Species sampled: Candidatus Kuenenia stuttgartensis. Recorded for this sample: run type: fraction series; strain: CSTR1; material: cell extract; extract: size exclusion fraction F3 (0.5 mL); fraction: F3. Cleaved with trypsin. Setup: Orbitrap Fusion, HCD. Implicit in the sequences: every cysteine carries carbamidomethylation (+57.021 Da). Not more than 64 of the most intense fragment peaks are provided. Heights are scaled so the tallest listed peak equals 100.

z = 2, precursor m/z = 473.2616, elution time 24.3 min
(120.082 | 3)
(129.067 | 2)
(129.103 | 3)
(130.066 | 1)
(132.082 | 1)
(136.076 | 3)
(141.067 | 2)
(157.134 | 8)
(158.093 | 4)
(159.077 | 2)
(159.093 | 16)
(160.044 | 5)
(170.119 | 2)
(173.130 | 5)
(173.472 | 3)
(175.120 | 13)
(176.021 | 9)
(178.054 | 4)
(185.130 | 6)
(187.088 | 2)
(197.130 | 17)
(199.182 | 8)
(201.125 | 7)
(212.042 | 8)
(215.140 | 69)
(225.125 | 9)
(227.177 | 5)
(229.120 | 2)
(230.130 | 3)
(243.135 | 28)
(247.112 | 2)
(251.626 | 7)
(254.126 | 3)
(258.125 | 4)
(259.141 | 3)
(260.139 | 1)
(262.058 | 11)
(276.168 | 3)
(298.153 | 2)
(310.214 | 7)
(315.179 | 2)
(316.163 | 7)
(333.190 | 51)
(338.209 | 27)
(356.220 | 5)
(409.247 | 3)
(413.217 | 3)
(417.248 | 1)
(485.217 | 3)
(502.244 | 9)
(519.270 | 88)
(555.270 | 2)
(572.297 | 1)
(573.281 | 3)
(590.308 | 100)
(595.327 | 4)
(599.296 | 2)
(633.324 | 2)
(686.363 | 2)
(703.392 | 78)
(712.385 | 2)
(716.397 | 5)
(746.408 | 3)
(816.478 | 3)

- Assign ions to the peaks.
  175.120 → y(1) +R
276.168 → y(2) +T
333.190 → y(3) +G
519.270 → y(4) +W
260.139 → y(4)^2
590.308 → y(5) +A
703.392 → y(6) +L
816.478 → y(7) +L
243.135 → b(2) +EL
356.220 → b(3) +L
158.093 → y(1)-NH3
259.141 → y(2)-NH3
315.179 → y(3)-H2O
316.163 → y(3)-NH3
502.244 → y(4)-NH3
251.626 → y(4)-NH3^2
572.297 → y(5)-H2O
573.281 → y(5)-NH3
686.363 → y(6)-NH3
225.125 → b(2)-H2O
338.209 → b(3)-H2O
409.247 → b(4)-H2O
595.327 → b(5)-H2O
215.140 → a(2)
141.067 → internal GT-H2O
157.134 → internal LA-CO
159.077 → internal GT
185.130 → internal LA
199.182 → internal LL-CO
227.177 → internal LL
230.130 → internal AW-CO
258.125 → internal AW
159.093 → W immonium

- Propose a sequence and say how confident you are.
  ELLAWGTR
Posterior probability: 99%

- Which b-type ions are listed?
  b2 and b3.

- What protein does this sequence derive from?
  Uncharacterized protein (KsCSTR_41600, Q1PXL4, Kuenenia stuttgartiensis), residues 321 to 328 (shared; other genes: 1).